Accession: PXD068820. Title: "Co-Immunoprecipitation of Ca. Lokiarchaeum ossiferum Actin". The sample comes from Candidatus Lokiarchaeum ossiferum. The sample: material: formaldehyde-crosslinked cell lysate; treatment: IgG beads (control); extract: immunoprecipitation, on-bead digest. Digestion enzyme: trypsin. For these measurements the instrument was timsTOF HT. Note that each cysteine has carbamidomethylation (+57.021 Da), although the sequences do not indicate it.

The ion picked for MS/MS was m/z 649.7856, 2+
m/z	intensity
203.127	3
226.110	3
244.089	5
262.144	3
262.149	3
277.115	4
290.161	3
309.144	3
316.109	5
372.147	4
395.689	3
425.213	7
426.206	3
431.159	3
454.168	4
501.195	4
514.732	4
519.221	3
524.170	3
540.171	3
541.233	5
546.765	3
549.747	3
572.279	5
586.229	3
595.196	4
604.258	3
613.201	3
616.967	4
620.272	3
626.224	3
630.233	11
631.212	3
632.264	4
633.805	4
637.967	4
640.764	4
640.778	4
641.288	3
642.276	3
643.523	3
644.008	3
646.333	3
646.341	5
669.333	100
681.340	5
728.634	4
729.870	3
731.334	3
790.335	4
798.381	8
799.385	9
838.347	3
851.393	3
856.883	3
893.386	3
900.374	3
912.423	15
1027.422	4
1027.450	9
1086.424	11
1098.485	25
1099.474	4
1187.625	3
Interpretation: AEADNEPFYSR
Match confidence: 0.99
Also possible: none found
Modifications: none
Chemical formula: C56H79N15O21
Calculated monoisotopic mass: 1297.5575 Da
Matched intensity: 53%
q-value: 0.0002
From protein: Phosphoglucosamine mutase (NEF87_000719, A0ABY6HPE6)
Protein's organism: Candidatus Lokiarchaeum
Measured neutral mass: 1297.557 Da
Residues whose order the peaks leave open: A1-E2, S10-R11
Labelled peaks: y2 (262.15), y3 (425.21), b5 (501.20), y9-NH3++ (541.23), y9++ (549.75), y4 (572.28), b6-NH3 (613.20), b6 (630.23), precursor-H2O++ (640.78), y5 (669.33), y6 (798.38), y7 (912.42), y8 (1027.45), y9 (1098.49)